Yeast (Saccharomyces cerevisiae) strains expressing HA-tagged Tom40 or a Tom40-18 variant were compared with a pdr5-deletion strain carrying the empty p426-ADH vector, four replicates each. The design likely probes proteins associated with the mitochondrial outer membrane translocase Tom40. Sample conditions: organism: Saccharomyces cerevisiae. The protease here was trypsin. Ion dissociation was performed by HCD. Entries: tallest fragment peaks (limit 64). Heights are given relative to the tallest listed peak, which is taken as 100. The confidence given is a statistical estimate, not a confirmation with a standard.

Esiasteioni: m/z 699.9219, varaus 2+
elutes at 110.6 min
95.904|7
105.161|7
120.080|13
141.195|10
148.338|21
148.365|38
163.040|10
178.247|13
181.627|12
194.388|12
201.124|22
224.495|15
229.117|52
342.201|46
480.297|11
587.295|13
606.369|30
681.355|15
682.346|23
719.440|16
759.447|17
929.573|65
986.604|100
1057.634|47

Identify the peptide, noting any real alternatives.
LDLAGPLLAQLFK
Probability: 0.99

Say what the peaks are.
[(120.080, "F immonium"), (201.124, "a2"), (229.117, "b2"), (342.201, "b3"), (719.440, "y6"), (929.573, "y8"), (986.604, "y9"), (1057.634, "y10")]

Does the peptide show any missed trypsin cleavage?
Count: 0.

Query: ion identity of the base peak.
The peak at m/z 986.604 comes from y9, that is, the last 9 residues (GPLLAQLFK), charge 1+.

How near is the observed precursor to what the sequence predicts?
The expected m/z is 699.9214, making the error +0.7 ppm.